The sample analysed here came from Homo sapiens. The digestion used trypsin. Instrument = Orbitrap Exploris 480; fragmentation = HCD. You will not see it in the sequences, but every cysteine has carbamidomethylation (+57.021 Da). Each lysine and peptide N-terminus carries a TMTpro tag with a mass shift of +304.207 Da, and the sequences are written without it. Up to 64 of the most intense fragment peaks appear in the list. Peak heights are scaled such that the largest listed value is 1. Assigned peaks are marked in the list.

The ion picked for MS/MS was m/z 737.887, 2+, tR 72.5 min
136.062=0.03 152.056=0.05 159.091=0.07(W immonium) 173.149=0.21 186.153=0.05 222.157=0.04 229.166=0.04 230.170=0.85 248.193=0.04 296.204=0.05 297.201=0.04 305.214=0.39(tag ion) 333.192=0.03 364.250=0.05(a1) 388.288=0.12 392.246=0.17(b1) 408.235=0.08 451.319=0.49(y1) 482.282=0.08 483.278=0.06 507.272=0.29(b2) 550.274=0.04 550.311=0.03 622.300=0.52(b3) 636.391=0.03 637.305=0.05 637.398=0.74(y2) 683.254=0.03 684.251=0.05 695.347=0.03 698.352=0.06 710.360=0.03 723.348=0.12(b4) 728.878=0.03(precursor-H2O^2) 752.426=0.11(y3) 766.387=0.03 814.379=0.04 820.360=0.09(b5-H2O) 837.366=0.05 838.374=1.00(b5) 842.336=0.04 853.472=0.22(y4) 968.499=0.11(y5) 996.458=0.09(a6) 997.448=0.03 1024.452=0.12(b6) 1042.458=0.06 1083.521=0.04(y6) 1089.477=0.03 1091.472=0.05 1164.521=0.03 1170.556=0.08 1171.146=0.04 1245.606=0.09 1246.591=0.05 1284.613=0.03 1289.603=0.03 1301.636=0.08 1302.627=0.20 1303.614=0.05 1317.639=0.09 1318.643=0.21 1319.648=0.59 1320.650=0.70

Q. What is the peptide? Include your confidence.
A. SDDTDWK 99%

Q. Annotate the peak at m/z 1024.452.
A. That peak, m/z 1024.452, is b6: the first 6 residues (SDDTDW), charge 1+.

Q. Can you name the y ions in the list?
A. y1, y2, y3, y4, y5 and y6.

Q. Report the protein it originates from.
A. Titin (TTN, Q8WZ42), residues 27052 to 27058.